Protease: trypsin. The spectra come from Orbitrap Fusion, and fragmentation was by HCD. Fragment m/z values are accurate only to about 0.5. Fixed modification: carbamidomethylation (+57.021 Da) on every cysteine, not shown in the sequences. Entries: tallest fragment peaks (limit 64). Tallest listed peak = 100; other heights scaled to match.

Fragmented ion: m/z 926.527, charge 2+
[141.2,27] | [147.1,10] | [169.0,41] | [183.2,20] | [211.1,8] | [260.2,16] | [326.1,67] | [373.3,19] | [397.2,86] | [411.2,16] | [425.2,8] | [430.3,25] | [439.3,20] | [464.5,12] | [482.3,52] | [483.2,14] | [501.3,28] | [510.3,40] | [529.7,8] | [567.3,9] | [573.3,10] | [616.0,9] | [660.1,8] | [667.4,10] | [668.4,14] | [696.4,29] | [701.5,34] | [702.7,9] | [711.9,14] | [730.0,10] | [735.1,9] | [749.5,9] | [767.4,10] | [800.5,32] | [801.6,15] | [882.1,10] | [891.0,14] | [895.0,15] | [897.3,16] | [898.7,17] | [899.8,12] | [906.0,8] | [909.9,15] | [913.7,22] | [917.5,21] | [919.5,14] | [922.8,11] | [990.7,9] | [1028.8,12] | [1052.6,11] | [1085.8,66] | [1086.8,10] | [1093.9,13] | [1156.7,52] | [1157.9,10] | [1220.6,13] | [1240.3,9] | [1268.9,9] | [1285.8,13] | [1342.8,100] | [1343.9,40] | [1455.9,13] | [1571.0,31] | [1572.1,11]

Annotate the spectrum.
141.2 is a2, 147.1 is y1, 169.0 is b2, 260.2 is y2, 373.3 is y3, 397.2 is b4, 430.3 is y4, 482.3 is a5, 501.3 is y5, 510.3 is b5, 567.3 is b6, 668.4 is a7, 696.4 is b7, 701.5 is y7, 767.4 is b8, 800.5 is y8, 801.6 is y8+i, 882.1 is y18-H2O^2, 891.0 is y18^2, 913.7 is y9, 917.5 is p-H2O^2, 1028.8 is y10, 1052.6 is b11, 1085.8 is y11, 1086.8 is y11+i, 1156.7 is y12, 1220.6 is b13-H2O, 1285.8 is y13, 1342.8 is y14, 1343.9 is y14+i, 1455.9 is y15, 1571.0 is y16, 1572.1 is y16+i

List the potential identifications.
APIDIGEAGDIVSIAGLLK, near certain, 99%

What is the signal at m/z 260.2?
The ion observed at m/z 260.2 is y2. It represents the last 2 residues (LK), charge 1+.

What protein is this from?
Large ribosomal subunit assembly factor BipA (typA, A0A1S1P7R4), residues 262 to 280.

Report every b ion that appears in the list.
b2, b4, b5, b6, b7, b8 and b11.

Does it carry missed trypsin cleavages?
None were missed.